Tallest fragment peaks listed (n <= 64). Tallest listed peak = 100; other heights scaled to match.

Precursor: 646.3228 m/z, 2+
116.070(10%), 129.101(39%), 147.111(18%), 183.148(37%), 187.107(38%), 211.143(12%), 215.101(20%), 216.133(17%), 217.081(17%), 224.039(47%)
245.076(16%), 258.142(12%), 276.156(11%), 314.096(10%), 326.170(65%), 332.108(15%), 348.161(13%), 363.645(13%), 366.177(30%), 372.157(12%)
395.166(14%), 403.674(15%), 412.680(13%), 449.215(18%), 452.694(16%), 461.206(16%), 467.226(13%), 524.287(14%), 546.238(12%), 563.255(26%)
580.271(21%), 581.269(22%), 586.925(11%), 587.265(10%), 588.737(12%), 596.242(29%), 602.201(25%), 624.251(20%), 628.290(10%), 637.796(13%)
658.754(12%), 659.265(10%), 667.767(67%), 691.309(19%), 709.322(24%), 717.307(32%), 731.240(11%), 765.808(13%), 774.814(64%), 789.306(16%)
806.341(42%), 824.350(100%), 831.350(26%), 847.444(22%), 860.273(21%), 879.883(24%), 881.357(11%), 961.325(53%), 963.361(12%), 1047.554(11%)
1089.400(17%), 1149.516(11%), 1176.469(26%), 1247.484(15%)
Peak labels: y1-H2O at 129.101; y7 at 847.444; y1 at 147.111; a2 at 217.081; b2 at 245.076; b3 at 332.108; y9 2+ at 524.287; b5 at 546.238; y2-H2O at 258.142; y9 at 1047.554; y2 at 276.156; b3-H2O at 314.096
Match: DESLTDKNIEK
Chance of being right: 80%
Lower-ranked matches: another sequence or form (prob. 20%)
Precursor neutral mass: 1290.631 Da

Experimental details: Cleaved with trypsin. Ions fragmented via HCD.